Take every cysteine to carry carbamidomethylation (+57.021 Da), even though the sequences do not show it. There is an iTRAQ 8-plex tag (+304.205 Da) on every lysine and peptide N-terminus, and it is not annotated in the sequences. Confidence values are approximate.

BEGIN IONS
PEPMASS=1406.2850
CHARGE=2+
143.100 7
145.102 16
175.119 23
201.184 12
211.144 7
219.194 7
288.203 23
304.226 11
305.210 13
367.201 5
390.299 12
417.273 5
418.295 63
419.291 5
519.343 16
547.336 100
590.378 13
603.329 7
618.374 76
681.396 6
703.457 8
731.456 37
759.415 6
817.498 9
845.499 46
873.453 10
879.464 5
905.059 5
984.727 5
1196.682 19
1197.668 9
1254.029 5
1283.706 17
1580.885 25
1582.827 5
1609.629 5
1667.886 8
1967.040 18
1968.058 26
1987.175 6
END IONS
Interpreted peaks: y1+ +R 175.119, y2+ +L 288.203, y4+ +WE 603.329, y6+ +GV 759.415, y7+ +N 873.453, y10+ +PLL 1196.682, y11+ +S 1283.706, y14+ +PTV 1580.885, y15+ +S 1667.886, y18+ +PTT 1967.040, b1+ +L 418.295, b2+ +E 547.336, b3+ +A 618.374, b4+ +L 731.456, b5+ +N 845.499, a1+ 390.299, a2+ 519.343, a3+ 590.378, internal PL 211.144, intact tag 305.210, y18+ M+1 1968.058
ID: LEALNPTTSPTVSPLLNGVWELR
ID confidence: very high, 99%
Modifications: only the fixed ones | Theoretical neutral mass: 2810.5485 Da | Intensity explained: 80% | Bond coverage: 14 of 22 | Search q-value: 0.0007 | Protein: Plastid lipid-associated protein/fibrillin conserved domain-containing protein (PTTT1_LOCUS11711, A0A8J9S553) | Position in protein: 121-143 | Precursor neutral mass: 2810.555 Da

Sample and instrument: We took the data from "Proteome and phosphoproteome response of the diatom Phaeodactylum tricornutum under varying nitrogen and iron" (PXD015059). The sample was obtained from Phaeodactylum tricornutum. Recorded for this sample: material: cells. The protease used was trypsin. Spectra were acquired on LTQ Orbitrap Velos.